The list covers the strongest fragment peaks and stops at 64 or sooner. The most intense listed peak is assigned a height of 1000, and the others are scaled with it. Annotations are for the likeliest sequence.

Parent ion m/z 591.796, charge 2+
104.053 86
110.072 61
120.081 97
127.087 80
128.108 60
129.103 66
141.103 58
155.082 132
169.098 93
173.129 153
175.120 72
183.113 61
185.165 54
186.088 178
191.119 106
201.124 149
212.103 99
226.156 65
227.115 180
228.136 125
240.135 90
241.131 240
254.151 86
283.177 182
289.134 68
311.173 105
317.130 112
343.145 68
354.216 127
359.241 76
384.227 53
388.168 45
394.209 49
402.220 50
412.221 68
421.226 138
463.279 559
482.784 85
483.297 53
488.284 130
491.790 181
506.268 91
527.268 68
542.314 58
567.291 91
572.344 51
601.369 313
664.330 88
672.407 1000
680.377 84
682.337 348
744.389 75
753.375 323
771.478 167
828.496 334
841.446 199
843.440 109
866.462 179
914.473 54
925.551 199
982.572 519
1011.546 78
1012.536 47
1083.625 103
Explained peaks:
* 227.12 = y2 +HA
* 682.34 = y6
* 753.38 = y7 +A
* 866.46 = y8 +I
* 186.09 = b3 +GAG
* 317.13 = b4 +M
* 289.13 = a4
* 104.05 = imm(M)
* 110.07 = imm(H)
Sequence: GAGMIAPNMLHA, 90%
Mods: none
Theoretical neutral mass: 1181.5685 Da
Explained intensity: 17%
Bond coverage: 5 of 11
Protein match: Glutamate N-acetyltransferase (argJ, P62065)
Position in protein: 177-188
Protein's organism: Methanococcus maripaludis
Cleavage: one end was not made by the enzyme
Order not shown by the fragments: G1-G3, P7-L10, H11-A12

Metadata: The study's record names Nitratidesulfovibrio vulgaris str. Hildenborough and Methanococcus maripaludis S2. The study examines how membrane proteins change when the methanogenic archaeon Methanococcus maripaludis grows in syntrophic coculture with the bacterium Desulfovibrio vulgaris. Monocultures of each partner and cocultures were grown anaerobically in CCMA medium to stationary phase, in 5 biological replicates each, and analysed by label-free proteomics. Recorded for this sample: material: whole cells; medium: CCMA medium, anaerobic, 37 °C; time: stationary phase. Enzyme: trypsin. Mass spectrometer Orbitrap Exploris 480, fragmentation HCD.